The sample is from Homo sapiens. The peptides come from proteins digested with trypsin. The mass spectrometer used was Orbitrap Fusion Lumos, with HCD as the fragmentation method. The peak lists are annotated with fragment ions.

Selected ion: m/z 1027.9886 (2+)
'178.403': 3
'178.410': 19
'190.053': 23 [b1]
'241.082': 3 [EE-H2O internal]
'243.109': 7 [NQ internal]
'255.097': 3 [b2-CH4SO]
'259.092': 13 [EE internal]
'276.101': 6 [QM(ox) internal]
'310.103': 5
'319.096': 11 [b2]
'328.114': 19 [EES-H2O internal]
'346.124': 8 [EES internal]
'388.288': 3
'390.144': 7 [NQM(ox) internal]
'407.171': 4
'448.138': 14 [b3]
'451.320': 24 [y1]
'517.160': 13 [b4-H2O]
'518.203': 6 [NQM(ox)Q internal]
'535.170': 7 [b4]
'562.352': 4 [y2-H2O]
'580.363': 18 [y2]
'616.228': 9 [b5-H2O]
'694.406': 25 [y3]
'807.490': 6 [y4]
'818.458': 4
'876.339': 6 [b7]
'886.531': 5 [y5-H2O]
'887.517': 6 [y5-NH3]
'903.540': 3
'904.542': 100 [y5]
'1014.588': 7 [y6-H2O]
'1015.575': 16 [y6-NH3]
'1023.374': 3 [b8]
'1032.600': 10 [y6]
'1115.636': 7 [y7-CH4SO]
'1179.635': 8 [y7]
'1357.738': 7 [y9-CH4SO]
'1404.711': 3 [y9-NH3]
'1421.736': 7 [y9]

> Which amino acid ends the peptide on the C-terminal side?
Lysine, symbol K.

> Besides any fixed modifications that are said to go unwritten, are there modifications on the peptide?
Yes, as follows: acetylation on the N-terminus, oxidation on M1, oxidation on M8 and a TMTpro tag on K14.

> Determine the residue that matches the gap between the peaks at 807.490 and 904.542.
The peaks are 97.052 apart, matching proline (P) with residue mass 97.053.

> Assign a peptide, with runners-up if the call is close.
(ac)-M(ox)EESVNQM(ox)QPLNEK(tmtpro)
Probability correct: 99%
Runners-up: none in contention